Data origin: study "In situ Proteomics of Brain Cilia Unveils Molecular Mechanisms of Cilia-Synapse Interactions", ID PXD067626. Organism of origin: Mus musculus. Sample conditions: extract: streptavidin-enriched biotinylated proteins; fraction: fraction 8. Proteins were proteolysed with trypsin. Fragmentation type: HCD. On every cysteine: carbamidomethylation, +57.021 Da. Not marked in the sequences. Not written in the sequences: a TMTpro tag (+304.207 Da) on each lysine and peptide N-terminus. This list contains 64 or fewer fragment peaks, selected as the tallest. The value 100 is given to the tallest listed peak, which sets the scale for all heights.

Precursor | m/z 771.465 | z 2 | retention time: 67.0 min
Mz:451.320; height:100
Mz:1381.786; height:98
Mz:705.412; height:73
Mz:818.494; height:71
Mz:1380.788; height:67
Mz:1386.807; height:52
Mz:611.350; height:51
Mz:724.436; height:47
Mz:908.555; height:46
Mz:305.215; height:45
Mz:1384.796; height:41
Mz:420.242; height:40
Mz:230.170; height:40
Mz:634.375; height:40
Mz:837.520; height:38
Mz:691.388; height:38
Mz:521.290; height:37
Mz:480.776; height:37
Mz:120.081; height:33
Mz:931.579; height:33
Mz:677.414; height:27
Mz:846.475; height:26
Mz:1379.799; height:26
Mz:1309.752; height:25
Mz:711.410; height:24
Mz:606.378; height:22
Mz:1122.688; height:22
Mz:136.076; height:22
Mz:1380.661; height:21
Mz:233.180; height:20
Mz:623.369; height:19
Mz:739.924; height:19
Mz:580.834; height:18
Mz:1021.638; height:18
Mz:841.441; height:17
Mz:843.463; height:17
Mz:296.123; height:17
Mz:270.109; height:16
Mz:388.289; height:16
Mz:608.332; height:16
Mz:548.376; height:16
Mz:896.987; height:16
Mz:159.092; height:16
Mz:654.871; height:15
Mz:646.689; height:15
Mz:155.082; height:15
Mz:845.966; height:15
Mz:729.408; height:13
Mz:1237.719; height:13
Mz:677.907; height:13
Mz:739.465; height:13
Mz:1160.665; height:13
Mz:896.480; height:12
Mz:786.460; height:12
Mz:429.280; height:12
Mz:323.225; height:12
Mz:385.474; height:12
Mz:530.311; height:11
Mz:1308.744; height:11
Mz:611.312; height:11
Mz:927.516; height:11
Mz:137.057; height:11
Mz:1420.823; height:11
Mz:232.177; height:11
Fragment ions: 451.320 is y1 | 611.350 is y2 | 724.436 is y3 | 837.520 is y4 | 908.555 is y5 | 1021.638 is y6 | 1122.688 is y7 | 420.242 is b1 | 521.290 is b2 | 634.375 is b3 | 705.412 is b4 | 818.494 is b5 | 931.579 is b6 | 606.378 is a3 | 677.414 is a4 | 305.215 is cleaved tag
Putative peptide: DTIALLCK
ID confidence: 0.99
Mods: only the fixed ones
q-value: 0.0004
From protein: Programmed cell death 6-interacting protein (Pdcd6ip, Q9WU78)
Species: Mus musculus
Measured neutral mass: 1540.915 Da
Residues whose order the peaks leave open: none